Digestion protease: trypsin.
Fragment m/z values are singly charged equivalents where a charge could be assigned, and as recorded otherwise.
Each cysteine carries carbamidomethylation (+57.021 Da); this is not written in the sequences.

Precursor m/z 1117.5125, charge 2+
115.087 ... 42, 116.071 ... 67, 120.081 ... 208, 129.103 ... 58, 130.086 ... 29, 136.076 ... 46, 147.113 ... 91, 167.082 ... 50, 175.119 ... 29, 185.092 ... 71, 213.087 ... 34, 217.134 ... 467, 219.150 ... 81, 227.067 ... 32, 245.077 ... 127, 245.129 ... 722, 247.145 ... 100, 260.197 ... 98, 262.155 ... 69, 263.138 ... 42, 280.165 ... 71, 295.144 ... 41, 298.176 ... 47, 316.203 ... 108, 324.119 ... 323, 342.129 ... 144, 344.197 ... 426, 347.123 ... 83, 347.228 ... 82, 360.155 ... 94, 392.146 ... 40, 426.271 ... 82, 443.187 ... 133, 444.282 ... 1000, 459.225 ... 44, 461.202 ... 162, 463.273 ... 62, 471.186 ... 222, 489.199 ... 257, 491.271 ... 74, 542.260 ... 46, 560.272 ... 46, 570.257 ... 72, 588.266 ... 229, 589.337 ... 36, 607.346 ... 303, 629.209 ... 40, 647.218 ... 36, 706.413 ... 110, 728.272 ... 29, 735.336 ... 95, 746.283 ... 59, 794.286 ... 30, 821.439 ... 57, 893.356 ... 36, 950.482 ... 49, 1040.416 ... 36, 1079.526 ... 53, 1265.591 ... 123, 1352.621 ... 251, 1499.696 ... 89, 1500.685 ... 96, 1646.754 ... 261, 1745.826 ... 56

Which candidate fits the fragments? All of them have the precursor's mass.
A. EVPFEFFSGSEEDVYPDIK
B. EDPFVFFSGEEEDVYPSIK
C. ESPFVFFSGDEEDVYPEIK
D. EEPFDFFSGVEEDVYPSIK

It's B: EDPFVFFSGEEEDVYPSIK. Matched fragment ions of the b and y series: 2 for A, 19 for B, 4 for C and 9 for D.

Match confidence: 0.99
Annotation:
444.282	y4
245.129	internal-PF
217.134	internal-PF-CO
344.197	internal-PFV
324.119	b3-H2O
607.346	y5
1646.754	y14
489.199	b4
1352.621	y12
588.266	b5
471.186	b4-H2O
120.081	F immonium
461.202	a4
342.129	b3
245.077	b2
1265.591	y11
706.413	y6
247.145	internal-FV
260.197	y2
735.336	b6
360.155	internal-DPF
147.113	y1
1499.696	y13
347.228	y3
426.271	y4-H2O
219.150	internal-FV-CO
570.257	b5-H2O
280.165	internal-PSI-H2O
185.092	internal-PS
129.103	y1-H2O
821.439	y7
1745.826	y15
1079.526	y9
167.082	internal-PS-H2O
950.482	y8
298.176	internal-PSI
560.272	a5
136.076	Y immonium
459.225	internal-DPFV
263.138	internal-VY
295.144	internal-FF
589.337	y5-H2O
213.087	internal-DP
227.067	b2-H2O
130.086	y1-NH3